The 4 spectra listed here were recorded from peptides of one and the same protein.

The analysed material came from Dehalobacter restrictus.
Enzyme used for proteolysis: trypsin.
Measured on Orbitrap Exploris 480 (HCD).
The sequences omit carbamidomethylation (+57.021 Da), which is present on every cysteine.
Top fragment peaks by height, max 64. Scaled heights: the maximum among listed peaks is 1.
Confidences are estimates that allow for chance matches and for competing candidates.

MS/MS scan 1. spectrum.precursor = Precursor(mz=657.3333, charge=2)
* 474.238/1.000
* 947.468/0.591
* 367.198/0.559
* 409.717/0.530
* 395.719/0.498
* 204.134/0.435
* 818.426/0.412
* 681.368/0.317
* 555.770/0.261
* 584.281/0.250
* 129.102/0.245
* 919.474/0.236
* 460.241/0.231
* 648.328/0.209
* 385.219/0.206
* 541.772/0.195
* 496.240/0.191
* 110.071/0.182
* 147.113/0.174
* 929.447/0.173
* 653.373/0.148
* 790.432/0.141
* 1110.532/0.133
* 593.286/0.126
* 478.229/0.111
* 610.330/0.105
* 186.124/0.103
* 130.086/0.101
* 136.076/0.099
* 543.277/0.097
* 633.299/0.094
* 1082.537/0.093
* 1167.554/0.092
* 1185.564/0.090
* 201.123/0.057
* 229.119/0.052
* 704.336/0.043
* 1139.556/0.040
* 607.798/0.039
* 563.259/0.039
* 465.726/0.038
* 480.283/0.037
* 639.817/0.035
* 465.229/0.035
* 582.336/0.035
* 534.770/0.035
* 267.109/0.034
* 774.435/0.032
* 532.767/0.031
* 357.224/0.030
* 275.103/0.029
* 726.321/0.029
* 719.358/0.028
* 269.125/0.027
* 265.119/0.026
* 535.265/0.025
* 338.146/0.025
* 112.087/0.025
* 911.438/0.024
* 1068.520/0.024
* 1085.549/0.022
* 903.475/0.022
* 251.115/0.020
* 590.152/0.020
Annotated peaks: 110.071 (Imm-H), 112.087 (Imm-R-NH3), 129.102 (y1-H2O), 130.086 (y1-NH3), 136.076 (Imm-Y), 147.113 (y1), 186.124 (y2-H2O), 201.123 (a2), 204.134 (y2), 229.119 (b2), 267.109 (int. HE), 338.146 (int. AHE), 357.224 (a3), 367.198 (y3), 385.219 (b3), 409.717 (b7²⁺), 465.229 (y8²⁺), 465.726 (b8-NH3²⁺), 474.238 (b8²⁺), 478.229 (y4-H2O), 496.240 (y4), 534.770 (y9-NH3²⁺), 543.277 (y9²⁺), 555.770 (b9²⁺), 563.259 (int. PQAHE), 582.336 (a5), 584.281 (b10²⁺), 607.798 (y10²⁺), 610.330 (b5), 633.299 (y5), 648.328 (prec-H2O²⁺), 653.373 (a6), 681.368 (b6), 704.336 (y6), 726.321 (int. PQAHEY), 790.432 (a7), 818.426 (b7), 911.438 (y8-H2O), 919.474 (a8), 929.447 (y8), 947.468 (b8), 1068.520 (y9-NH3), 1082.537 (a9), 1085.549 (y9), 1110.532 (b9), 1139.556 (a10), 1167.554 (b10)
ID: VERPQAHEYGK
Match confidence: almost certain

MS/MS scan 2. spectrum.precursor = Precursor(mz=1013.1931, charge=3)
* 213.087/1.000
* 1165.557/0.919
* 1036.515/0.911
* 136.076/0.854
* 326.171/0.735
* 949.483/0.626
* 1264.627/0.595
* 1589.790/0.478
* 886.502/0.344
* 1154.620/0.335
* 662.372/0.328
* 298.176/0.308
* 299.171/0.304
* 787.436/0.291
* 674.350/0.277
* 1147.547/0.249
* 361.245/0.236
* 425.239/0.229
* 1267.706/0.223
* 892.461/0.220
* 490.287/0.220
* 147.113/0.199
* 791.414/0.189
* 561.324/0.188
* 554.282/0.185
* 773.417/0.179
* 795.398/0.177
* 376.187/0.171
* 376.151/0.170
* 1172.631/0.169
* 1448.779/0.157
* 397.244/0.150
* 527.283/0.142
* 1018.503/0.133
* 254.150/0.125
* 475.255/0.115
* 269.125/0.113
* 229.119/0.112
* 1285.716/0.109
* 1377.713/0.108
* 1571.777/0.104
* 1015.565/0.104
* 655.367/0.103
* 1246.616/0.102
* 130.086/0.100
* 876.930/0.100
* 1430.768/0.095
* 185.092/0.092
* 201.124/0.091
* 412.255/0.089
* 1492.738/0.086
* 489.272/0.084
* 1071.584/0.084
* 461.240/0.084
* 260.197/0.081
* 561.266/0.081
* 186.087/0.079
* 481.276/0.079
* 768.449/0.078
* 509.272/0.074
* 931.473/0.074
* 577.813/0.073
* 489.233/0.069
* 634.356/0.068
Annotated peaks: 130.086 (y1-NH3), 136.076 (Imm-Y), 147.113 (y1), 185.092 (int. PD-CO), 186.087 (int. GQ), 201.124 (int. ID-CO), 213.087 (int. PD), 229.119 (int. ID), 260.197 (y2), 299.171 (b3), 326.171 (int. PDI), 361.245 (y3), 376.151 (int. YPD), 376.187 (int. IDF), 412.255 (b4), 425.239 (int. PDIV), 475.255 (int. DFLV), 489.233 (int. LYPD), 489.272 (int. IDFL), 490.287 (y4), 509.272 (b5-H2O), 527.283 (b5), 554.282 (int. PDIVE), 561.324 (y5), 662.372 (y6), 674.350 (b6), 787.436 (b7), 791.414 (y7), 795.398 (y15²⁺), 876.930 (y16²⁺), 886.502 (b8), 892.461 (y8), 931.473 (y9-H2O), 949.483 (y9), 1018.503 (y10-H2O), 1036.515 (y10), 1071.584 (b10), 1147.547 (y11-H2O), 1154.620 (b11-H2O), 1165.557 (y11), 1172.631 (b11), 1246.616 (y12-H2O), 1264.627 (y12), 1267.706 (b12-H2O), 1285.716 (b12), 1377.713 (y13), 1430.768 (b13-H2O), 1448.779 (b13), 1492.738 (y14), 1571.777 (y15-H2O), 1589.790 (y15)
ID: LGQIDFLVQGTLYPDIVESGTETAETIK
Match confidence: almost certain

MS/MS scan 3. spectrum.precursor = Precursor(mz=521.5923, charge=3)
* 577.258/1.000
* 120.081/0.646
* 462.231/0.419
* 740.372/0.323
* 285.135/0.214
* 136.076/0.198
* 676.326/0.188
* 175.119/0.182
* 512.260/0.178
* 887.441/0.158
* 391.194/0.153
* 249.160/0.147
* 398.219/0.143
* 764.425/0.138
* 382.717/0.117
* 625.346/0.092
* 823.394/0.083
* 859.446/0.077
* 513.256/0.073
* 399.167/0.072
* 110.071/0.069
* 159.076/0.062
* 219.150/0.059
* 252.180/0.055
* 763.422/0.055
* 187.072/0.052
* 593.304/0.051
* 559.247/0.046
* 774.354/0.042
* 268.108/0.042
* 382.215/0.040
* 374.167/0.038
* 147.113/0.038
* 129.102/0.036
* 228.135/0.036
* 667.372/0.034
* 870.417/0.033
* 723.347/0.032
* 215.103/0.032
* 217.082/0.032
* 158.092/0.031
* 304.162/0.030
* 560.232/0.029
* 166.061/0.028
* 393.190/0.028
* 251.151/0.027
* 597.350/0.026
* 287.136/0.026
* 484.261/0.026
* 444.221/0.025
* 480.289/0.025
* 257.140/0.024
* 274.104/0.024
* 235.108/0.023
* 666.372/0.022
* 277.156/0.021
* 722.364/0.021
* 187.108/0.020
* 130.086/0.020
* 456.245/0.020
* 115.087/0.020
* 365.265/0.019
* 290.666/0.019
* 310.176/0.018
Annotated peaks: 110.071 (Imm-H), 120.081 (Imm-F), 158.092 (y1-NH3), 159.076 (int. AS), 175.119 (y1), 187.072 (int. DA), 187.108 (int. VD-CO), 215.103 (int. VD), 217.082 (int. SE), 228.135 (int. LN), 251.151 (int. HL), 257.140 (a2), 274.104 (int. DAS), 285.135 (b2), 287.136 (y2-NH3), 304.162 (y2), 374.167 (y3-NH3), 391.194 (y3), 398.219 (b3), 444.221 (b7²⁺), 456.245 (int. LNLD), 462.231 (y4), 512.260 (b4), 559.247 (y5-H2O), 560.232 (y5-NH3), 577.258 (y5), 597.350 (a5), 625.346 (b5), 676.326 (y6), 722.364 (b6-H2O), 723.347 (b6-NH3), 740.372 (b6), 823.394 (y7), 859.446 (a7), 870.417 (b7-NH3), 887.441 (b7)
ID: FHLNLDFVDASER
Match confidence: almost certain

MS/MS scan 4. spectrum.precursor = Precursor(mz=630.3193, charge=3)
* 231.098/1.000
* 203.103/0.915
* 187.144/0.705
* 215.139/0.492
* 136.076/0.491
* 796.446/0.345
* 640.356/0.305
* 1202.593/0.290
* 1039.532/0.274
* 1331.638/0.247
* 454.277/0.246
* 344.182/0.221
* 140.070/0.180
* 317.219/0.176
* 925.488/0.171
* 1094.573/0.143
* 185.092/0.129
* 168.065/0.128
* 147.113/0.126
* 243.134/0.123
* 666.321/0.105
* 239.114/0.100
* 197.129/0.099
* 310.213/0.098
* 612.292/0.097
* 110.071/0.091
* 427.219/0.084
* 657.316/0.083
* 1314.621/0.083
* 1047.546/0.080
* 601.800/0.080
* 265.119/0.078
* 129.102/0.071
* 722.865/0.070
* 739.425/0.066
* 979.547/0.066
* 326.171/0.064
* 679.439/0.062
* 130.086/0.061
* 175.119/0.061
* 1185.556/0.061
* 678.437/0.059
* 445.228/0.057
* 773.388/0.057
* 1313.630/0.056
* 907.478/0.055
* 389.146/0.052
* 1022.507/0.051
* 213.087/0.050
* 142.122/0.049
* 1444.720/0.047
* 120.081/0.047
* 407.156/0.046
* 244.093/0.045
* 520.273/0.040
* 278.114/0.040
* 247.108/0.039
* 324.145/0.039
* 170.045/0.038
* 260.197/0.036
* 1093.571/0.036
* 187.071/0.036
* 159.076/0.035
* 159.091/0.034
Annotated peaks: 110.071 (Imm-H), 129.102 (y1-H2O), 130.086 (y1-NH3), 136.076 (Imm-Y), 147.113 (y1), 159.076 (int. EG-CO), 159.091 (Imm-W), 187.071 (int. EG), 187.144 (int. IT-CO), 197.129 (int. IT-H2O), 203.103 (a2), 213.087 (b2-H2O), 215.139 (int. IT), 231.098 (b2), 243.134 (int. EI), 244.093 (int. NE), 260.197 (y2), 278.114 (int. YN), 317.219 (y3), 324.145 (int. WH), 326.171 (b3-H2O), 344.182 (b3), 389.146 (int. EYN-H2O), 407.156 (int. EYN), 427.219 (b4-H2O), 445.228 (b4), 454.277 (y4), 520.273 (y9²⁺), 601.800 (y10²⁺), 640.356 (y5), 657.316 (y11-H2O²⁺), 666.321 (y11²⁺), 722.865 (y12²⁺), 739.425 (y6), 773.388 (y13²⁺), 796.446 (y7), 907.478 (y8-H2O), 925.488 (y8), 1022.507 (y9-NH3), 1039.532 (y9), 1202.593 (y10), 1313.630 (y11-H2O), 1314.621 (y11-NH3), 1331.638 (y11), 1444.720 (y12)
ID: TEITIEYNEGVWHGLK
Match confidence: almost certain

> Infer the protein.
GMP synthase [glutamine-hydrolyzing] (guaA, A0A857DLK2).

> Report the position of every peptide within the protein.
VERPQAHEYGK (96-106), TEITIEYNEGVWHGLK (107-122), FHLNLDFVDASER (269-281), LGQIDFLVQGTLYPDIVESGTETAETIK (314-341).

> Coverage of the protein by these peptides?
Of 510 residues, they cover 68 (13%).